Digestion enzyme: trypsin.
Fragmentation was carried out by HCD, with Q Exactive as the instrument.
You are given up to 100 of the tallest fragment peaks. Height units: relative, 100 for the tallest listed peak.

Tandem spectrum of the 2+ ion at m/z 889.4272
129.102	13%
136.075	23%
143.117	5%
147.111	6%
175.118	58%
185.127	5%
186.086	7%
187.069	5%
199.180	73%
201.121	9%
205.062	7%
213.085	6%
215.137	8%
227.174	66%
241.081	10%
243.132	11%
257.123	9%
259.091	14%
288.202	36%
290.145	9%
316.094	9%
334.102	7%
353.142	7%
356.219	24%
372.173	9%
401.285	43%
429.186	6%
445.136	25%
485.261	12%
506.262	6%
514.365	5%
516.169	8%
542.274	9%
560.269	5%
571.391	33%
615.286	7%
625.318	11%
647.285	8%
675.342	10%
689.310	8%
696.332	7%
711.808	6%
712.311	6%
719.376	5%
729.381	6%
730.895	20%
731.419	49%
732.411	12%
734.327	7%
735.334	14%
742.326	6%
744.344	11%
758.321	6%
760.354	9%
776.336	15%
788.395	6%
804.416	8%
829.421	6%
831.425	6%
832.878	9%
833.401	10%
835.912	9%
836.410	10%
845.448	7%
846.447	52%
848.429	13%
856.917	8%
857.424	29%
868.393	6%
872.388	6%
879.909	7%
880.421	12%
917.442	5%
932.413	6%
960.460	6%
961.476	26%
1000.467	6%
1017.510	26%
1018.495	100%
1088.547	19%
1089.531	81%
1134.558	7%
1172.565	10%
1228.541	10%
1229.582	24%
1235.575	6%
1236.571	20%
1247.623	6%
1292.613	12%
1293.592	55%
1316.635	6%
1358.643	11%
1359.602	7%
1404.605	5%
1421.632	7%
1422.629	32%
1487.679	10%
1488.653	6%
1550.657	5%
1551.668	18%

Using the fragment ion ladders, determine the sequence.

With a charge of 2+, the precursor at m/z 889.4272 amounts to 1776.840 Da as a neutral molecule.

y series from the C-terminal end, starting value H2O + H+ (19.018):
y1 175.118: +156.100 = R
y2 288.202: +113.084 = L/I
y3 401.285: +113.083 = L/I
y4 514.365: +113.080 = L/I
y5 571.391: +57.026 = G
y6 731.419: +160.028 = C(+57.02)
y7 846.447: +115.028 = a gap consistent with D
y8 961.476: +115.029 = D
y9 1018.495: +57.019 = G
y10 1089.531: +71.036 = A
y11 1236.571: +147.040 = M(+15.99)
y12 1293.592: +57.021 = G
y13 1422.629: +129.037 = E
y14 1551.668: +129.039 = E
From the last y ion to the intact peptide (MH+): 226.18 = a gap consistent with L/I + L/I

Stepping through the b ions from the N-terminus, beginning from a proton (1.007):
b2 227.174: +226.167 = a gap consistent with L/I + L/I
b3 356.219: +129.045 = E
b4 485.261: +129.042 = E
b5 542.274: +57.013 = G
b6 689.310: +147.036 = M(+15.99)
b7 760.354: +71.044 = A
b9 932.413: +172.059 = a gap that fits D + G (order open)

The steps fix {226.167}EEGM(ox)AGD{115.028}C(cam)GLLLR, where a mass stands for residues that they leave open. L stands for leucine or isoleucine, which have the same mass.

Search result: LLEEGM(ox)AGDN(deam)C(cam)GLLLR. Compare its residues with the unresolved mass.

Gap 226.167 -> LL (226.168)
Gap 115.028 -> N(deam) (115.027)
Total: 1776.839 Da calculated, 1776.840 Da from the precursor.

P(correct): 0.99
Peaks accounted for:
| m/z | ion |
|---|---|
| 175.118 | y1 |
| 288.202 | y2 |
| 401.285 | y3 |
| 514.365 | y4 |
| 571.391 | y5 |
| 731.419 | y6 |
| 846.447 | y7 |
| 961.476 | y8 |
| 1018.495 | y9 |
| 1089.531 | y10 |
| 1236.571 | y11 |
| 1293.592 | y12 |
| 1422.629 | y13 |
| 711.808 | y13^2 |
| 1551.668 | y14 |
| 776.336 | y14^2 |
| 832.878 | y15^2 |
| 227.174 | b2 |
| 356.219 | b3 |
| 485.261 | b4 |
| 542.274 | b5 |
| 689.310 | b6 |
| 760.354 | b7 |
| 932.413 | b9 |
| 829.421 | y7-17 |
| 1172.565 | y11-64 |
| 1229.582 | y12-64 |
| 1404.605 | y13-18 |
| 1487.679 | y14-64 |
| 744.344 | y14-64^2 |
| 625.318 | b6-64 |
| 199.180 | a2 |
| 857.424 | precursor-64^2 |
| 880.421 | precursor-18^2 |
| 187.069 | internal EG |
| 205.062 | internal GM(ox) |
| 215.137 | internal LE-28 |
| 241.081 | internal EE-18 |
| 243.132 | internal LE |
| 259.091 | internal EE |
| 316.094 | internal EGM(ox)-18 |
| 334.102 | internal EGM(ox) |
| 372.173 | internal LEE |
| 712.311 | y13^2 iso1 |